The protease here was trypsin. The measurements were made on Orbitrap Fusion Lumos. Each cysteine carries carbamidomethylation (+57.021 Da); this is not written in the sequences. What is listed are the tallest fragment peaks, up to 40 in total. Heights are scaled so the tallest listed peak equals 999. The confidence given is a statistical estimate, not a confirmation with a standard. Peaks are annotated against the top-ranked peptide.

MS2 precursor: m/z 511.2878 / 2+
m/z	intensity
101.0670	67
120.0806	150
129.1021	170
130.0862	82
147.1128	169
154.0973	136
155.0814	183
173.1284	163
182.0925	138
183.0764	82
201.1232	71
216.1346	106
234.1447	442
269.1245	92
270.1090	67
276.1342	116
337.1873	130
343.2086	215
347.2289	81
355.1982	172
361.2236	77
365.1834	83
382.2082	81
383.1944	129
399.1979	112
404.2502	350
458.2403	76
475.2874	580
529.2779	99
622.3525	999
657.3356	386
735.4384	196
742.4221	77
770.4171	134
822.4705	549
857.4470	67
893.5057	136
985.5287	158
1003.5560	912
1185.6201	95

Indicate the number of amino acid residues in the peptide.
The peptide has 10 residues.

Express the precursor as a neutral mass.
M = (m/z − 1.00728) × 2 = 1020.561 Da.

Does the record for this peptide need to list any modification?
The answer is no.

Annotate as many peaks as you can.
120.0806 = imm F | 129.1021 = y1-H2O | 130.0862 = y1-NH3 | 147.1128 = y1 | 173.1284 = int. SL-CO | 182.0925 = b2-H2O | 183.0764 = b2-NH3 | 201.1232 = int. SL | 216.1346 = y2-H2O | 234.1447 = y2 | 269.1245 = b3-H2O | 270.1090 = b3-NH3 | 276.1342 = int. FAG | 347.2289 = y3 | 382.2082 = b4-H2O | 383.1944 = b4-NH3 | 404.2502 = y4 | 475.2874 = y5 | 529.2779 = b5-H2O | 622.3525 = y6 | 657.3356 = b7-H2O | 735.4384 = y7 | 770.4171 = b8-H2O | 822.4705 = y8 | 857.4470 = b9-H2O | 893.5057 = y9

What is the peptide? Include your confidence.
QASLFAGLSK
How sure: 0.99

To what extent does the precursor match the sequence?
A theoretical m/z of 511.2875 puts the error at +0.6 ppm.

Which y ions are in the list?
y1, y2, y3, y4, y5, y6, y7, y8 and y9.

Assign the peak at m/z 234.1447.
Ion: y2. m/z: 234.1447. Corresponds to the last 2 residues (SK), charge 1+.

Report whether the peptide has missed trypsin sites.
Missed cleavages: none.